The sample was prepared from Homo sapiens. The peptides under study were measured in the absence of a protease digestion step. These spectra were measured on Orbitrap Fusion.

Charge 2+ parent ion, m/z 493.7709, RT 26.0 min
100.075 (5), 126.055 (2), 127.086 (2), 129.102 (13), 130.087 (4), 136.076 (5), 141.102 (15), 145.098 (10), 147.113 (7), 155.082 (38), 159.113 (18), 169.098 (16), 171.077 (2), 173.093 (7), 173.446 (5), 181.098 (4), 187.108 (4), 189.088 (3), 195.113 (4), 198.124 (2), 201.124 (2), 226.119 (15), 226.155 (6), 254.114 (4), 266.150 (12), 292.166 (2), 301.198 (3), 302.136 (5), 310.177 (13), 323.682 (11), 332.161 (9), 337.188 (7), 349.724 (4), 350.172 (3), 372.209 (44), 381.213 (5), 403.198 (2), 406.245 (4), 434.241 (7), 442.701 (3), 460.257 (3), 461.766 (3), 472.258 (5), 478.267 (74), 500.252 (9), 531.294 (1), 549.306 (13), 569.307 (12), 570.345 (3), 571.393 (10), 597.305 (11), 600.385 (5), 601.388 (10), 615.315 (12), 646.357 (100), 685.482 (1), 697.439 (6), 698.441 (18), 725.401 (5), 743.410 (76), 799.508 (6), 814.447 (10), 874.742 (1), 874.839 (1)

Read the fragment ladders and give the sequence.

Precursor (2+) at m/z 493.7709: neutral mass 985.527 Da.

y series, C-terminal residue first, counted from water plus a proton (19.018):
y1 147.113: +128.095 = K
y2 310.177: +163.064 = Y
y3 381.213: +71.036 = A
y4 478.267: +97.054 = P
y5 549.306: +71.039 = A
y6 646.357: +97.051 = P
y7 743.410: +97.053 = P
y8 814.447: +71.037 = A
From: last y ion; to: whole peptide (MH+); difference: 172.09 = tentatively A + T, order unknown

What the steps support is [172.09 Da]APPAPAYK; they leave the rest open.

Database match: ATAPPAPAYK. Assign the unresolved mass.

AT weighs 172.085, for the gap of 172.09.
The peptide's calculated mass is 985.523 Da.

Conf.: 99%
Annotated peaks: 129.10 y1-H2O+; 130.09 y1-NH3+; 136.08 imm. Y; 141.10 internal AP-CO; 145.10 a2+; 147.11 y1+; 155.08 b2-H2O+; 169.10 internal AP; 173.09 b2+; 195.11 internal PP; 226.12 b3-H2O+; 266.15 internal APP; 292.17 y2-H2O+; 310.18 y2+; 323.68 y6++; 332.16 internal PAY; 337.19 internal APPA; 372.21 y7++; 381.21 y3+; 403.20 internal APAY; 434.24 internal PPAPA; 460.26 y4-H2O+; 478.27 y4+; 500.25 internal PAPAY; 549.31 y5+; 597.31 internal PPAPAY; 646.36 y6+; 743.41 y7+; 814.45 y8+